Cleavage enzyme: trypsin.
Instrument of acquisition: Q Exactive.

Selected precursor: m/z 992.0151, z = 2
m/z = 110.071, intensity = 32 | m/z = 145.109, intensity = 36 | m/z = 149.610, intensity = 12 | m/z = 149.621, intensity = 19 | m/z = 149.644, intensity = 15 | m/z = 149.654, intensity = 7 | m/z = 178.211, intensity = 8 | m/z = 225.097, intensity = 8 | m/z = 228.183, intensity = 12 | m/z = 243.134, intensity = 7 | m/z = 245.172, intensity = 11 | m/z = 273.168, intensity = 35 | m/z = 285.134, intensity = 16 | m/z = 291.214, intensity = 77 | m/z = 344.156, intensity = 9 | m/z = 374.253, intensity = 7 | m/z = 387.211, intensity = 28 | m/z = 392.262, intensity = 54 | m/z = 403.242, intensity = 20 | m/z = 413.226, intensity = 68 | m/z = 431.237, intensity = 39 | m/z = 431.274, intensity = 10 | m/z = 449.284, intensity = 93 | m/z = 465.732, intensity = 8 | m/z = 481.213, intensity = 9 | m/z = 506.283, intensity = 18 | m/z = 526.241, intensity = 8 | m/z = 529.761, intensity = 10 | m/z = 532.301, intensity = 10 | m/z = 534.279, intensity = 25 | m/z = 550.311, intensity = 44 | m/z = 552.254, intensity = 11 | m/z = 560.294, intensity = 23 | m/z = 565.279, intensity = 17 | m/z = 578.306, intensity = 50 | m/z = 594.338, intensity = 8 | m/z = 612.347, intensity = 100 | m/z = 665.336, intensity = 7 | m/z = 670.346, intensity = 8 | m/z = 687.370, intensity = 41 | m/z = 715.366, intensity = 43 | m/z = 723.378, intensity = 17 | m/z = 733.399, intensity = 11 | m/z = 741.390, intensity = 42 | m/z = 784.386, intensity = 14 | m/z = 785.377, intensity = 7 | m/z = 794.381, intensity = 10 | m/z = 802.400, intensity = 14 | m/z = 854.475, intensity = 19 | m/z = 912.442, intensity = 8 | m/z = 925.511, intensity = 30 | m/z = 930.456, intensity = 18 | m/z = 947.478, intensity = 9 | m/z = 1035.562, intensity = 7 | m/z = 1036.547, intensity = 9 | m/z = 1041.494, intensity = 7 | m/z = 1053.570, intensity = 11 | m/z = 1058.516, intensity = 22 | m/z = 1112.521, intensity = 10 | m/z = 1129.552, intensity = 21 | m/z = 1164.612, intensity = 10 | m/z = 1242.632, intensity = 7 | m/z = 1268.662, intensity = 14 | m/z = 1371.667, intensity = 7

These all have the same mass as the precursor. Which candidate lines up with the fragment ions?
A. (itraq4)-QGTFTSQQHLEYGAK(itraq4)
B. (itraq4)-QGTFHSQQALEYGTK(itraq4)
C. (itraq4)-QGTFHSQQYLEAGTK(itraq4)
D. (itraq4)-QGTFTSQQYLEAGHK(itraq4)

(B)
The b and y ions that match come to 4 for A, 22 for B, 15 for C and 4 for D.

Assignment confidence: confident
Assignments: 110.07 is immonium H | 145.11 is cleaved tag | 225.10 is int. HS | 243.13 is int. LE | 245.17 is a1 | 273.17 is b1 | 285.13 is int. FH | 291.21 is y1 | 344.16 is int. SQQ | 374.25 is y2-H2O | 392.26 is y2 | 403.24 is a3 | 413.23 is b3-H2O | 431.24 is b3 | 431.27 is y3-H2O | 449.28 is y3 | 465.73 is b7++ | 481.21 is int. HSQQ | 529.76 is b8++ | 550.31 is a4 | 560.29 is b4-H2O | 565.28 is b9++ | 578.31 is b4 | 594.34 is y4-H2O | 612.35 is y4 | 687.37 is a5 | 715.37 is b5 | 723.38 is y5-H2O | 741.39 is y5 | 784.39 is b6-H2O | 785.38 is b6-NH3 | 802.40 is b6 | 854.48 is y6 | 912.44 is b7-H2O | 925.51 is y7 | 930.46 is b7 | 1035.56 is y8-H2O | 1036.55 is y8-NH3 | 1041.49 is b8-NH3 | 1053.57 is y8 | 1058.52 is b8 | 1112.52 is b9-NH3 | 1129.55 is b9 | 1164.61 is y9-NH3 | 1242.63 is b10 | 1268.66 is y10 | 1371.67 is b11